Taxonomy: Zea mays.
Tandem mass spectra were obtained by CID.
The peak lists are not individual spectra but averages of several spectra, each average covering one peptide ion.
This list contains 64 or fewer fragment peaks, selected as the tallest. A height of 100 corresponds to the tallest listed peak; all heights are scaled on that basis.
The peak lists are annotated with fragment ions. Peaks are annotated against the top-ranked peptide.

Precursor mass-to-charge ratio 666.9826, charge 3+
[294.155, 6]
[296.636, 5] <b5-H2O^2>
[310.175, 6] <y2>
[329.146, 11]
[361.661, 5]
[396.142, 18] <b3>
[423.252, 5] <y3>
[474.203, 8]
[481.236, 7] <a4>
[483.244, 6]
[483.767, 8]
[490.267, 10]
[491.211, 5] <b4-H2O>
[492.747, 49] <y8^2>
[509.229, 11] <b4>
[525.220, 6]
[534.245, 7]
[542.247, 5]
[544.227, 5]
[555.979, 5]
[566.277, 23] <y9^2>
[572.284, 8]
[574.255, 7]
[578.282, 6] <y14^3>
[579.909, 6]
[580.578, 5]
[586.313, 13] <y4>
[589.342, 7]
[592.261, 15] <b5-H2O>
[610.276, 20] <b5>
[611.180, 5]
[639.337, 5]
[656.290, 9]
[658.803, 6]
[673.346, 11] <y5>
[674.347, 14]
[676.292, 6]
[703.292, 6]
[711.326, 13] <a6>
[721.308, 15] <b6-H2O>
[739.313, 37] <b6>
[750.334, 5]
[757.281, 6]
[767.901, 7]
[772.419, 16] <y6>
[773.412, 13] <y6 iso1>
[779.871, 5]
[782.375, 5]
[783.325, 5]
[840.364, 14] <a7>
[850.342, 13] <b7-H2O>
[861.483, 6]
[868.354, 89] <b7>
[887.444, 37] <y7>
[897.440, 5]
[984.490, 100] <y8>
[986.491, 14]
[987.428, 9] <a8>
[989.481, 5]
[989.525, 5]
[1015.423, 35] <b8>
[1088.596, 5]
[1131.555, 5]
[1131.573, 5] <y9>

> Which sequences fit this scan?
EHELTEEFPDVSYLYK
How sure: 99%